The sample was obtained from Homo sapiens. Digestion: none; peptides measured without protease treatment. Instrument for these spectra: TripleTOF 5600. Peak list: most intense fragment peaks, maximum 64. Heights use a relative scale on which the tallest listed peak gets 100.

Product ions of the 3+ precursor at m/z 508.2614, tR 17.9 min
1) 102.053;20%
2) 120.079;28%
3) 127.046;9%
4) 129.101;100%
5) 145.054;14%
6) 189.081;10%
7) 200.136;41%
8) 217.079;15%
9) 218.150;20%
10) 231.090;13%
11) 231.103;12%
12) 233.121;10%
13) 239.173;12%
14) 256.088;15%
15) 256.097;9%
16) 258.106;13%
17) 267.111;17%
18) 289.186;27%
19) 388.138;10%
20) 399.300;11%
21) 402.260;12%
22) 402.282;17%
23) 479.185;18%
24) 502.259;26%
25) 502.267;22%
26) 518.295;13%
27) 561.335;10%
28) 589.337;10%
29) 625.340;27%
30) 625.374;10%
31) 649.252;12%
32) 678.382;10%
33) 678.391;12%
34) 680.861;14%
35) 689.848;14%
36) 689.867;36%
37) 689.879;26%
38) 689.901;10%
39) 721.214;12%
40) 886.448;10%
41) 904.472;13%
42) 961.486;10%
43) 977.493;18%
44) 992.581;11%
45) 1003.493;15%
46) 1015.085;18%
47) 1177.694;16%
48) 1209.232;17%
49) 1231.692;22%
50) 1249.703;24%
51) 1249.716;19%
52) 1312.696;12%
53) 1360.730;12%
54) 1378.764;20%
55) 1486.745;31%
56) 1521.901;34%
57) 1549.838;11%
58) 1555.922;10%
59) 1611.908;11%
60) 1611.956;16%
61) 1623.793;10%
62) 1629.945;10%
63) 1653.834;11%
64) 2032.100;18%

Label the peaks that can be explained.
218.15 (y2); 289.19 (y3); 402.28 (y4); 678.38 (y6); 992.58 (y9); 561.34 (y10²⁺); 1249.70 (y11); 625.34 (y11²⁺); 1378.76 (y12); 689.87 (y12²⁺); 200.14 (y2-H2O); 1231.69 (y11-H2O); 1360.73 (y12-H2O); 680.86 (y12-H2O²⁺); 127.05 (b2-H2O); 256.10 (b3-H2O); 502.26 (precursor-H2O³⁺); 518.30 (KEFL internal); 102.05 (imm. E); 120.08 (imm. F)

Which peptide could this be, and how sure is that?
1. GSEQESVKEFLAKA, very high

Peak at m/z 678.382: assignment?
At m/z 678.382: y6, corresponding to the last 6 residues (EFLAKA), charge 1+.